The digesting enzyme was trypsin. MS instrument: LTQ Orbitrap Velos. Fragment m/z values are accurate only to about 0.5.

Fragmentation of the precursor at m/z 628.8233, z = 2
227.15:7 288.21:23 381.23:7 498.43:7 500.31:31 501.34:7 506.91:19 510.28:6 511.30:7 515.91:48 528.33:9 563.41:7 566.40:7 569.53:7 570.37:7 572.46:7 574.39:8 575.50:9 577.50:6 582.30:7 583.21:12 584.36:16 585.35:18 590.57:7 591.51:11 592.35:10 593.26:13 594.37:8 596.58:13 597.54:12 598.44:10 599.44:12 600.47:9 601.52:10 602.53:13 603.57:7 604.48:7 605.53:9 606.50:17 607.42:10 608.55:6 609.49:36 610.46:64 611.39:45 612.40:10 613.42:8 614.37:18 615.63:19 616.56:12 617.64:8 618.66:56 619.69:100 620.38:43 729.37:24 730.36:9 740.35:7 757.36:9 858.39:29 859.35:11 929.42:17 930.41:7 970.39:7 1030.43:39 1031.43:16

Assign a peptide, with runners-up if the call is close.
LLTAEDNPEVR [99%]

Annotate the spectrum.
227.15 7 b2
288.21 23 n/a
381.23 7 b4-H2O
498.43 7 n/a
500.31 31 y4
501.34 7 y4 isotope
506.91 19 n/a
510.28 6 b5-H2O
511.30 7 b5-NH3
515.91 48 y9++
528.33 9 b5
563.41 7 y10-H2O++
566.40 7 n/a
569.53 7 n/a
570.37 7 n/a
572.46 7 y10++
574.39 8 n/a
575.50 9 n/a
577.50 6 n/a
582.30 7 n/a
583.21 12 n/a
584.36 16 n/a
585.35 18 n/a
590.57 7 n/a
591.51 11 n/a
592.35 10 n/a
593.26 13 n/a
594.37 8 n/a
596.58 13 n/a
597.54 12 n/a
598.44 10 n/a
599.44 12 n/a
600.47 9 n/a
601.52 10 n/a
602.53 13 n/a
603.57 7 n/a
604.48 7 n/a
605.53 9 n/a
606.50 17 n/a
607.42 10 n/a
608.55 6 n/a
609.49 36 n/a
610.46 64 n/a
611.39 45 n/a
612.40 10 n/a
613.42 8 n/a
614.37 18 y5
615.63 19 n/a
616.56 12 n/a
617.64 8 n/a
618.66 56 n/a
619.69 100 p-H2O++
620.38 43 n/a
729.37 24 y6
730.36 9 y6 isotope
740.35 7 b7-NH3
757.36 9 b7
858.39 29 y7
859.35 11 y7 isotope
929.42 17 y8
930.41 7 y8 isotope
970.39 7 n/a
1030.43 39 y9
1031.43 16 y9 isotope

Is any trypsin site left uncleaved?
Zero missed sites.

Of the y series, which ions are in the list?
y4, y5, y6, y7, y8, y9 and y10.

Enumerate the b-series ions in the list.
b2, b5 and b7.